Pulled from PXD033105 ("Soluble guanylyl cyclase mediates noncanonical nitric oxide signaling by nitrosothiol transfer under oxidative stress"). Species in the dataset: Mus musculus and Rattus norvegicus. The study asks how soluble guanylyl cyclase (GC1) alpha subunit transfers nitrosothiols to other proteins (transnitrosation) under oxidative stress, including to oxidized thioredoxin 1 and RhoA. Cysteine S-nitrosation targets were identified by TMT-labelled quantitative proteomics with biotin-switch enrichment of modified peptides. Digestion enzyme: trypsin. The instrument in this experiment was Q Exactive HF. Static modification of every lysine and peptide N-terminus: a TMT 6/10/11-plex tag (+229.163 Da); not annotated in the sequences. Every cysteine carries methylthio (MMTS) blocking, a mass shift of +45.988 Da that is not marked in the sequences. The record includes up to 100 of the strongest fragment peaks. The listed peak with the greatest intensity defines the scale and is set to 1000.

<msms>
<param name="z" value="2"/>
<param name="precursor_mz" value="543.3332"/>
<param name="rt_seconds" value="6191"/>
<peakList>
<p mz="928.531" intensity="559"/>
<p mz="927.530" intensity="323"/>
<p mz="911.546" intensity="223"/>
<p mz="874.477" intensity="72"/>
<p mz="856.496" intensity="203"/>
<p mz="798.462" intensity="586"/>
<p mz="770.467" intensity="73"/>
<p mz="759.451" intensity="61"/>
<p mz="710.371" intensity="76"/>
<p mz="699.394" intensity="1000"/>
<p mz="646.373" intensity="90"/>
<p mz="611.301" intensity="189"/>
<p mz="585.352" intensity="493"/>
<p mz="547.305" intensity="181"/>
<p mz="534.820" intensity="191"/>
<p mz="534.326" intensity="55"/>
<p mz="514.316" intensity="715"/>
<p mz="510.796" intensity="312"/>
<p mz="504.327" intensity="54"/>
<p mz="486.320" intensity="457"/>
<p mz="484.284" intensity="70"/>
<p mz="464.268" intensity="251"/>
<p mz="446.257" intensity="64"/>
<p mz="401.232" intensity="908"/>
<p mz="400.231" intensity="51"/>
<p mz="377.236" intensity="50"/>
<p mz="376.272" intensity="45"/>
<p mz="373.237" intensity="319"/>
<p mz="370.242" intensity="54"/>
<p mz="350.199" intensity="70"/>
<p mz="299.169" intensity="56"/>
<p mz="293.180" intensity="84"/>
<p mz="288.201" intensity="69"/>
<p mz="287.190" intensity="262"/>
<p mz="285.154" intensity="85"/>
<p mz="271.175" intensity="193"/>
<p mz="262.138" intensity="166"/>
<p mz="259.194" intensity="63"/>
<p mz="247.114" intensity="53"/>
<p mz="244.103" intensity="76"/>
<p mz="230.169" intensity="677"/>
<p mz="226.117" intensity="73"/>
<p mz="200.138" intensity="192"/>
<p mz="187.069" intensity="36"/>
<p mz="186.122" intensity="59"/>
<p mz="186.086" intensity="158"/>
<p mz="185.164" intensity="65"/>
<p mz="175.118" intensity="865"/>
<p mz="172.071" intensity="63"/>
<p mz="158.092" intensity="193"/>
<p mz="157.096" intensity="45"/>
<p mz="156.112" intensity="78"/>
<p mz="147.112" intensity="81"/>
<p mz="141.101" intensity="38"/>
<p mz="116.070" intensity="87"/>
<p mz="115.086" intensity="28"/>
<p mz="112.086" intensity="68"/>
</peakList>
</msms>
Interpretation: GNLANVIR
P(correct): 99%
Runners-up: none found
Chemical formula: C44[13C]4H85N14[15N]O13; Precursor neutral mass: 1084.652 Da; Residues whose order the peaks leave open: none
Fragment matches: 112.086 is imm. R-NH3; 158.092 is y(1)-NH3; 175.118 is y(1); 186.086 is int(AN); 230.169 is whole tag; 259.194 is a(1); 271.175 is y(2)-NH3; 285.154 is int(ANV); 287.190 is b(1); 288.201 is y(2); 299.169 is int(NLA); 370.242 is y(3)-NH3; 373.237 is a(2); 401.232 is b(2); 484.284 is y(4)-NH3; 486.320 is a(3); 514.316 is b(3); 534.326 is prec-H2O 2+; 534.820 is prec-NH3 2+; 585.352 is b(4); 699.394 is b(5); 770.467 is a(6); 798.462 is b(6); 911.546 is b(7)